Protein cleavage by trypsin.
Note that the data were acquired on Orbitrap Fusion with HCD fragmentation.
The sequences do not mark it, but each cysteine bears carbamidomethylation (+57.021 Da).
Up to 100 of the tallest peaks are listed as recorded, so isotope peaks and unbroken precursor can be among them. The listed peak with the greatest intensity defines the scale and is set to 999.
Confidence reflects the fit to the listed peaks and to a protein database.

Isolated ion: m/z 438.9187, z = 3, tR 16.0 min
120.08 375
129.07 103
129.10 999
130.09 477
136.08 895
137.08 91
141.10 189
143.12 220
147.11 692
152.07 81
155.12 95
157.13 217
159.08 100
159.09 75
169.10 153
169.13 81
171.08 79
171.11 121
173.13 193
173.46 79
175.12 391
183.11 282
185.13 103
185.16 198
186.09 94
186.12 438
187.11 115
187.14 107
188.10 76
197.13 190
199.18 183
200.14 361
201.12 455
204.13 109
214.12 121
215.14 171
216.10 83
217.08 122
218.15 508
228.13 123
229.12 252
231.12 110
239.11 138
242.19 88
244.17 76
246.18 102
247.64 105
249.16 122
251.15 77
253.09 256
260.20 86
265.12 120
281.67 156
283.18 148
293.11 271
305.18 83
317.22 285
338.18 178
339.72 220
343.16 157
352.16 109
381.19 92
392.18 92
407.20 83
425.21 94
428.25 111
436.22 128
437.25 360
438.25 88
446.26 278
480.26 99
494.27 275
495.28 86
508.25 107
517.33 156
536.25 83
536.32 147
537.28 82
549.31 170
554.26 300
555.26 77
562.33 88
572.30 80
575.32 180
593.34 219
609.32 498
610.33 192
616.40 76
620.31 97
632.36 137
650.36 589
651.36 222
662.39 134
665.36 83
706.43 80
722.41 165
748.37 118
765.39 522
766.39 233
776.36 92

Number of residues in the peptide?
It has 11 residues.

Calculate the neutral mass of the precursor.
Neutral mass = 3 × (m/z − 1.00728) = 1313.734 Da.

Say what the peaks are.
129.10 is y1-H2O+, 136.08 is immonium Y, 147.11 is y1+, 218.15 is y2+, 609.32 is y5+, 130.09 is y1-NH3+, 201.12 is y2-NH3+, 200.14 is y2-H2O+, 317.22 is y3+, 446.26 is y4+, 494.27 is b4+, 593.34 is b5+, 610.33 is y5+ isotope, 549.31 is b9++, 722.41 is y6+, 428.25 is y4-H2O+, 352.16 is int(HDV), 247.64 is b4++, 480.26 is int(KHDV), 392.18 is int(YEV), 381.19 is int(KHD), 137.08 is immonium Y isotope, 242.19 is b2+, 495.28 is b4+ isotope, 537.28 is y9++, 706.43 is b6+

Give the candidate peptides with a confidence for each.
IKHDVLYEVAK
Probability: 99%